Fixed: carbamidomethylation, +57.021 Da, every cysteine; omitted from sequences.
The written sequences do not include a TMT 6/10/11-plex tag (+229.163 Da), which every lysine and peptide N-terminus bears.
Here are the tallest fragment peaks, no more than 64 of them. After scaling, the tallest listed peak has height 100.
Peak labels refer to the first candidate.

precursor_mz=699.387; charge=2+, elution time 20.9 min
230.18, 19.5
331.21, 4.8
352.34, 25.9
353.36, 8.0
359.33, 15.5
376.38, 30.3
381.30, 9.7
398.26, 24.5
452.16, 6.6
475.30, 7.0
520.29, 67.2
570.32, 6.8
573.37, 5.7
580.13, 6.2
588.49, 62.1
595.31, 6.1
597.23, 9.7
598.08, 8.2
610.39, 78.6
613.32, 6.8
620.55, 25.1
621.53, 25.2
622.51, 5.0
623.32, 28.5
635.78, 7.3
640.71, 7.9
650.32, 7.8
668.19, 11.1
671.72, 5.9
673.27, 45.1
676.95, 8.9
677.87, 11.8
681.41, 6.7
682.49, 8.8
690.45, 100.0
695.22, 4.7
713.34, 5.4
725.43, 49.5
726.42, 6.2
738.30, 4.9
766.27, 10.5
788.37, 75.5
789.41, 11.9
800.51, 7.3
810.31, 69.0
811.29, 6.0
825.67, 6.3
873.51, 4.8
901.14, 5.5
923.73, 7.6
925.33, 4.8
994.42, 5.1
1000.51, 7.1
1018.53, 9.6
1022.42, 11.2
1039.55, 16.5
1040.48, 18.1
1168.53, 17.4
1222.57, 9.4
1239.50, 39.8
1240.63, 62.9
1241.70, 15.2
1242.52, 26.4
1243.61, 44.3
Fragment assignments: -
Candidate: no peptide assigned
Precursor neutral mass: 1396.759 Da

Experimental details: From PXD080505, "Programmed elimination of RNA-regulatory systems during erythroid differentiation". Organisms in this study: Homo sapiens and Mus musculus. Conditions of this sample: material: sorted blood reticulocytes; method: TMT multiplexed, SPS-MS3 with FAIMS; fraction: BPRP fraction 05. Enzyme used for proteolysis: trypsin. The spectra were recorded with CID fragmentation. Expect fragment mass errors of up to 0.5 m/z.